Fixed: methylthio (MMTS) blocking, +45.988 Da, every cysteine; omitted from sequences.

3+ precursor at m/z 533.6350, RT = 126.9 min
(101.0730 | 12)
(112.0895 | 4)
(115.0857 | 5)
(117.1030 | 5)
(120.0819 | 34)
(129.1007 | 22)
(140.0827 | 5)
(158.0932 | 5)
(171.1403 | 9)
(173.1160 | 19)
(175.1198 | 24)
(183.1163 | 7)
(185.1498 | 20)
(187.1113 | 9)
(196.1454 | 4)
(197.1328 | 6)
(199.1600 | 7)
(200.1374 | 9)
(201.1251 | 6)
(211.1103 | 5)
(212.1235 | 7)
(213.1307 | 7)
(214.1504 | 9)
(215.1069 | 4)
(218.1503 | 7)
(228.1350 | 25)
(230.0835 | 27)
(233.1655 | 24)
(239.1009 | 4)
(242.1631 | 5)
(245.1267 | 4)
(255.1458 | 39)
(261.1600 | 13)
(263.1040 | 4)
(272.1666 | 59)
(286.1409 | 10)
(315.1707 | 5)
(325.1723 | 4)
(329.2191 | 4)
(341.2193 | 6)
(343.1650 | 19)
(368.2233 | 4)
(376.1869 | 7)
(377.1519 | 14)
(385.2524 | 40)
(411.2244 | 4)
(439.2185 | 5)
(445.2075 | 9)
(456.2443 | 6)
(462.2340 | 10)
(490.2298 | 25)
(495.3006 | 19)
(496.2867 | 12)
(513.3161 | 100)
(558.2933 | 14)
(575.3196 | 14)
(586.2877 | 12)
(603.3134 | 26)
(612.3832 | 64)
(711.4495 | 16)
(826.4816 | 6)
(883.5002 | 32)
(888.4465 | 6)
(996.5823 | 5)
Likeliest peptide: LFDNILGDVVQIPR [99%]
Modifications: none; Monoisotopic mass: 1597.8828 Da; Error: +0.2 ppm; Intensity explained: 62%; Cleavages seen: 11 of 13; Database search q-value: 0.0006; Precursor neutral mass: 1597.883 Da; Order not shown by the fragments: L1-F2, I12-P13
Fragment assignments: 175.1198 = y1 | 385.2524 = y3 | 513.3161 = y4 | 612.3832 = y5 | 711.4495 = y6 | 826.4816 = y7 | 883.5002 = y8 | 996.5823 = y9 | 261.1600 = b2 | 376.1869 = b3 | 490.2298 = b4 | 603.3134 = b5 | 888.4465 = b8 | 158.0932 = y1-NH3 | 255.1458 = y2-NH3 | 495.3006 = y4-H2O | 496.2867 = y4-NH3 | 586.2877 = b5-NH3 | 233.1655 = a2 | 462.2340 = a4 | 575.3196 = a5 | 200.1374 = int NI-CO | 228.1350 = int NI | 263.1040 = int FD | 286.1409 = int LGD | 341.2193 = int NIL | 456.2443 = int DNIL | 120.0819 = imm. F

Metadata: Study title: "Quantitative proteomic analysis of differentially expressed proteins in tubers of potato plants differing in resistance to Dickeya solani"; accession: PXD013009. In terms of species, the sample is from Solanum tuberosum. The proteins underwent trypsin digestion. Data were collected on Q Exactive.